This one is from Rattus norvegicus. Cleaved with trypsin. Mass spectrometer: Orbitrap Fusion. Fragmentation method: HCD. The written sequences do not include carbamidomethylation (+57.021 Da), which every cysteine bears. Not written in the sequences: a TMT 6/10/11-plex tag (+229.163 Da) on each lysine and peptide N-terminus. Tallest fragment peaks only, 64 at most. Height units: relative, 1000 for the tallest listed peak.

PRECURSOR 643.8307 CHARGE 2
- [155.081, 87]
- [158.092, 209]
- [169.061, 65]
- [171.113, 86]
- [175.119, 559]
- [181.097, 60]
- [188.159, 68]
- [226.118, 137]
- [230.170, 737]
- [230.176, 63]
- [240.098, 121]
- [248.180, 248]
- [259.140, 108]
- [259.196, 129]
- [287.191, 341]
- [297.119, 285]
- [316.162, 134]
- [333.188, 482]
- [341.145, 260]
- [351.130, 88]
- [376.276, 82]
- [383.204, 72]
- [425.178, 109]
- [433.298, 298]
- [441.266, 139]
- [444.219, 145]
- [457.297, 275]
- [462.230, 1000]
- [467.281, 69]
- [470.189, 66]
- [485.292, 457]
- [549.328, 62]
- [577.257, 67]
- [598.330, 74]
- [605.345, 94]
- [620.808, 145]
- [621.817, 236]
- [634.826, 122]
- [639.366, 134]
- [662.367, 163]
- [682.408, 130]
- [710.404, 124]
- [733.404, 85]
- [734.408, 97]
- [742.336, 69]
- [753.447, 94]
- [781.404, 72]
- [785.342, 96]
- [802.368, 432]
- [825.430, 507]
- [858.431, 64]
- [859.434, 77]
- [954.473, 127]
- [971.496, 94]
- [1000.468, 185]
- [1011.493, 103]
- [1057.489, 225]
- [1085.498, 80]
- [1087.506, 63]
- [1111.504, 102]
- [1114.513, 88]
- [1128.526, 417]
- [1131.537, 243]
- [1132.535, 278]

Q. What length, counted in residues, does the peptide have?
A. Peptide length = 11 residues.

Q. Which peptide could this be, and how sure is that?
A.
1. GPTPGADEGTR	99%

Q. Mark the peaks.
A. y4 at 462.230; tag ion at 230.170; y1 at 175.119; b7 at 825.430; y3 at 333.188; b3 at 485.292; y8 at 802.368; b1 at 287.191; a3 at 457.297; PGAD internal at 341.145; y1-NH3 at 158.092; y10 at 1000.468; y4-H2O at 444.219; PGA internal at 226.118; b5 at 639.366; y3-NH3 at 316.162; a6 at 682.408; a1 at 259.196; b8 at 954.473; b6 at 710.404; precursor-H2O++ at 634.826; y2-NH3 at 259.140; b9 at 1011.493; y8-NH3 at 785.342; PG internal at 155.081; b3-H2O at 467.281; y5 at 577.257; PGADE internal at 470.189